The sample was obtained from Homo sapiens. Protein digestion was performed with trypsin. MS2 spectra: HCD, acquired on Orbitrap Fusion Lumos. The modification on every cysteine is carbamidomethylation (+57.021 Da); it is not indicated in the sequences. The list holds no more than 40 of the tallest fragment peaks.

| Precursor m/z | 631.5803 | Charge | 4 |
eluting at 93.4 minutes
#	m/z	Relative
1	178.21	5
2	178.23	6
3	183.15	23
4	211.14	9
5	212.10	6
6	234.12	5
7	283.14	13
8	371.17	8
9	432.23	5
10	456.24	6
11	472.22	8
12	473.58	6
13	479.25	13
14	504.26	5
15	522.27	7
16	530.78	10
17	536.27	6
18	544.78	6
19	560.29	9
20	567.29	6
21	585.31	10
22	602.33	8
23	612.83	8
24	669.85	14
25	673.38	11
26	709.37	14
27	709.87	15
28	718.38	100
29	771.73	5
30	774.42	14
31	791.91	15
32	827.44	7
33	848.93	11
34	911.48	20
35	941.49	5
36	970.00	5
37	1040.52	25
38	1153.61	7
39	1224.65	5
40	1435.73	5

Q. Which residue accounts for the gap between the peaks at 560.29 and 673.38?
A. The difference is 113.09, which corresponds to leucine or isoleucine (L/I), residue mass 113.08.

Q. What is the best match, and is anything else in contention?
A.
  PICTLK[+114.0429]NFPNAIEHTLQWAR, very strong, 99%

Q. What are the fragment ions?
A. 183.15 -> a2+; 211.14 -> b2+; 212.10 -> int PN; 283.14 -> int PNA; 371.17 -> b3+; 432.23 -> y3+; 456.24 -> y7++; 472.22 -> b4+; 479.25 -> y12+++; 504.26 -> int K[+114.0429]NF; 536.27 -> b8-NH3++; 544.78 -> b8++; 560.29 -> y4+; 567.29 -> b5-H2O+; 585.31 -> b5+; 612.83 -> y10++; 669.85 -> y11++; 673.38 -> y5+; 709.37 -> y12-H2O++; 709.87 -> y12-NH3++; 718.38 -> y12++; 771.73 -> y18+++; 774.42 -> y6+; 791.91 -> y13++; 827.44 -> b6+; 848.93 -> y14++; 911.48 -> y7+; 941.49 -> b7+; 970.00 -> y15++; 1040.52 -> y8+; 1153.61 -> y9+; 1224.65 -> y10+; 1435.73 -> y12+